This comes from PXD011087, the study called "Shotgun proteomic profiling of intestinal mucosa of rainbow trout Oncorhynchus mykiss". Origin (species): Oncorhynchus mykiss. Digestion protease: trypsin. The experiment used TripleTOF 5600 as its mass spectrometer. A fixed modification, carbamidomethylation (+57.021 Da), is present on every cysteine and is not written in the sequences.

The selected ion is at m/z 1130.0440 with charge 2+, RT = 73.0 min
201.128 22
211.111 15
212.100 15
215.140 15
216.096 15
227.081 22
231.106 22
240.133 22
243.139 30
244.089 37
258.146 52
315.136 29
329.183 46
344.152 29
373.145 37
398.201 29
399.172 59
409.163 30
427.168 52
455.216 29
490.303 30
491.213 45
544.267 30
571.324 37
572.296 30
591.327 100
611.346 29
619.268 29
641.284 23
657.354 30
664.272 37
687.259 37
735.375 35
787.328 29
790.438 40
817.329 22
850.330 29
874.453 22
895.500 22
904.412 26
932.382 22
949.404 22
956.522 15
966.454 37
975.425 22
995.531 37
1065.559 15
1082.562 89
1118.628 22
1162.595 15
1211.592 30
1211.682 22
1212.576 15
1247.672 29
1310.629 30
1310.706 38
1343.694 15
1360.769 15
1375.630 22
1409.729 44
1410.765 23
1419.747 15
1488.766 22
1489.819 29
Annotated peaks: y5 (591.327) | y9 (995.531) | y10 +S (1082.562) | y11 +E (1211.592) | y12 +V (1310.706) | y13 +V (1409.729) | b3 +WGE (373.145) | b7 (687.259) | b8 +Y (850.330) | b9 +V (949.404) | y2-H2O (258.146) | y10-NH3 (1065.559) | int. GAD (244.089)
Proposed sequence: WGEAGADYVVESTGVFTTIEK (0.90)
Molecular formula: C102H151N23O35; Precursor mass error: -0.4 ppm; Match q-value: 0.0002; Source protein: Glyceraldehyde-3-phosphate dehydrogenase (LOC110496191, A0A8C7UXW5); Residues: 104-124; Organism: Oncorhynchus mykiss; Neutral mass: 2258.073 Da